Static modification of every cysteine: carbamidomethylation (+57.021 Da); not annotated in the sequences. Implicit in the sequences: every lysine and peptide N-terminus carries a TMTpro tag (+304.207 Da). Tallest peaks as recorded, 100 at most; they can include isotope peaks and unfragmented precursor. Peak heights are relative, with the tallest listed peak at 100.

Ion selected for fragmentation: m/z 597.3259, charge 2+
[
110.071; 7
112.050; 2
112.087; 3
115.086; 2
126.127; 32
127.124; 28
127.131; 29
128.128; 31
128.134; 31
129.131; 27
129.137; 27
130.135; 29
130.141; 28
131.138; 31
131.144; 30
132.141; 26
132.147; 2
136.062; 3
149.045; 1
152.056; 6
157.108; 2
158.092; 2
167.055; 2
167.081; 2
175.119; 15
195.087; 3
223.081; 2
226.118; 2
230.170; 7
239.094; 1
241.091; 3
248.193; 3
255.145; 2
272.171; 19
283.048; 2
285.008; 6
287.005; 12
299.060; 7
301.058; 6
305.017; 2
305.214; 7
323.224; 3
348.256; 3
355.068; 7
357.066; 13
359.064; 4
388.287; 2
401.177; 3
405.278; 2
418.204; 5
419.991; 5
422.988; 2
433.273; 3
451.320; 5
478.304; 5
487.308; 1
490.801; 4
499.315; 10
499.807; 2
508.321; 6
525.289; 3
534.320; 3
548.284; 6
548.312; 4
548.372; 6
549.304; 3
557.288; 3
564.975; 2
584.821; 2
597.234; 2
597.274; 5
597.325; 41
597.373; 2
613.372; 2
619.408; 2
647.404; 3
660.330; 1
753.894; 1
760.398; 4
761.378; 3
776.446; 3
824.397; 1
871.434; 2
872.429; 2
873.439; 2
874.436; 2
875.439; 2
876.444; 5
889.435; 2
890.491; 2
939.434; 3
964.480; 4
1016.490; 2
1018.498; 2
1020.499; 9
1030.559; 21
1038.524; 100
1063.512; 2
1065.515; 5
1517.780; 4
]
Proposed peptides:
- QTLENER 90%
Molecular formula: C43[13C]7H85N13[15N]2O18
Share of listed intensity explained: 54%
Bonds covered: 6 of 6
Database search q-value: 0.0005
Protein match: Myosin-9 (Myh9, Q8VDD5)
Species: Mus musculus
Peak labels: y1 +R 175.119; y3 +NE 418.204; y5 +LE 660.330; y6 +T 761.378; b1 +Q 433.273; b2 +T 534.320; b3 +L 647.404; b4 +E 776.446; b5 +N 890.491; y1-18 157.108; y1-17 158.092; y3-17 401.177; a1 405.278; a3 619.408; prec^2+ 597.325; imm(R-17) 112.087; cleaved tag 305.214; tag reporter 126.127; tag reporter 127.124; tag reporter 127.131; tag reporter 128.128; tag reporter 128.134; tag reporter 129.131; tag reporter 129.137; tag reporter 130.135; tag reporter 130.141; tag reporter 131.138; tag reporter 131.144; tag reporter 132.141; tag reporter 132.147

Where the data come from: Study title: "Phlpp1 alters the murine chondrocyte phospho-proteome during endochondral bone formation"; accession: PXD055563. The sample derives from Mus musculus. The sample: material: chondrocytes; extract: phosphopeptide enriched (Fe-NTA); fraction: 12. Proteolytic enzyme: trypsin. Acquisition was done on Orbitrap Fusion Lumos.